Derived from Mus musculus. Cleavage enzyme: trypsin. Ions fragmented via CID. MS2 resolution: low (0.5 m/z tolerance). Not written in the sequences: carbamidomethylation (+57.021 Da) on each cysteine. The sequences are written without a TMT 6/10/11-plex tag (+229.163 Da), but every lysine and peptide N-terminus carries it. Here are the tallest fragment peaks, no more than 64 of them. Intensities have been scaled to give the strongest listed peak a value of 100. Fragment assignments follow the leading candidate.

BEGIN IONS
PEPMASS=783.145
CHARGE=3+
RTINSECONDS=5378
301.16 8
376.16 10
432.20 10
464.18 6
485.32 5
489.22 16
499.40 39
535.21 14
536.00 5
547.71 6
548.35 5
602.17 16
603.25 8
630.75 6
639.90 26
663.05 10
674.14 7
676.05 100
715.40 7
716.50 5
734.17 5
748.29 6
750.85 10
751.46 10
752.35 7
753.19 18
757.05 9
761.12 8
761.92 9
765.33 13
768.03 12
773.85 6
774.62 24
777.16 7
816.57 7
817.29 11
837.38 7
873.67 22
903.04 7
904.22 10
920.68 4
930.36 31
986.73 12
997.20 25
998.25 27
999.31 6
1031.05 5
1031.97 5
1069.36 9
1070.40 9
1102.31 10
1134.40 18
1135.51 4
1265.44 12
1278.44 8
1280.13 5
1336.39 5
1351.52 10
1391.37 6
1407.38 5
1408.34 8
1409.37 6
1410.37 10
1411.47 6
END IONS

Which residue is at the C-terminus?
Lysine (K).

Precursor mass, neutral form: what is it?
2346.413 Da, the result of (m/z minus 1.00728) times 3.

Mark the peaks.
376.16 -> y1, 489.22 -> y2, 602.17 -> y3, 715.40 -> y4, 1069.36 -> y7, 535.21 -> y7^2, 676.05 -> y10^2, 837.38 -> y13^2, 674.14 -> b2, 997.20 -> b5, 499.40 -> b5^2, 547.71 -> b6^2, 1278.44 -> b8, 639.90 -> b8^2, 817.29 -> b11^2, 873.67 -> b12^2, 930.36 -> b13^2, 986.73 -> b14^2, 753.19 -> b3-H2O, 630.75 -> b8-H2O^2, 777.16 -> p-H2O^3, 603.25 -> y3 isotope

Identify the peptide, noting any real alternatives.
KSPPEPPSPQEILIK, probability 0.99